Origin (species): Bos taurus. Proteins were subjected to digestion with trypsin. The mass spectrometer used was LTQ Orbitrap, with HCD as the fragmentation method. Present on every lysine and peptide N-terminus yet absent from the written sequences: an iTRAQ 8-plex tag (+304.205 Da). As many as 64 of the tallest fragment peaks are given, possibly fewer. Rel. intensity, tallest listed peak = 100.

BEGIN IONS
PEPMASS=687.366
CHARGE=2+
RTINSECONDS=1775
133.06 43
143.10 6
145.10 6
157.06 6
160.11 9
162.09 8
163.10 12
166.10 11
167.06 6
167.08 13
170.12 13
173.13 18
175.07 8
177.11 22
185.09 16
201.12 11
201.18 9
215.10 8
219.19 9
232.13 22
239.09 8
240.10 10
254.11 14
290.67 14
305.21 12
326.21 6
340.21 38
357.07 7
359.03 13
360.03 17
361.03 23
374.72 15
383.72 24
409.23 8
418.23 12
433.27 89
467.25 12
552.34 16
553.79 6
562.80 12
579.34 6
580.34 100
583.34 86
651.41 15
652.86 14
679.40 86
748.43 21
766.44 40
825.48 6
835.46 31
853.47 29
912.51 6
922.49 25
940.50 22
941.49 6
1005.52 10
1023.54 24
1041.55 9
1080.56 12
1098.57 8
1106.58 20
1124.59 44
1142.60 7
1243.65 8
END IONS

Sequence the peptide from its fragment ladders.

Precursor at m/z 687.366 and 2+, hence neutral mass 1372.717 Da.

Reading the b ions from the N-terminus, with a proton (1.007) as the start:
b1 433.27: +432.26 = Q with the terminal +304.21
b2 580.34: +147.07 = F
b3 679.40: +99.06 = V
b4 766.44: +87.04 = S
b5 853.47: +87.03 = S
b6 940.50: +87.03 = S
b7 1041.55: +101.05 = T
b8 1142.60: +101.05 = T
Last b -> MH+ - H2O (whole peptide): 213.11 = a gap consistent with G + R, or N + V

Sequence with mass gaps: QFVSSSTT<gap 213.11>.

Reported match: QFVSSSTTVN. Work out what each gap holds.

- VN: calculated 213.111, observed 213.11
The peptide's calculated mass is 1372.714 Da.

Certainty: confident
Fragment assignments:
133.06  y(1)
157.06  SS-H2O internal
173.13  TV-CO internal
175.07  SS internal
201.12  TV internal
215.10  y(2)-NH3
232.13  y(2)
305.21  whole tag
433.27  b(1)
552.34  a(2)
580.34  b(2)
651.41  a(3)
679.40  b(3)
748.43  b(4)-H2O
766.44  b(4)
835.46  b(5)-H2O
853.47  b(5)
912.51  a(6)
922.49  b(6)-H2O
940.50  b(6)
1023.54  b(7)-H2O
1041.55  b(7)
1124.59  b(8)-H2O
1142.60  b(8)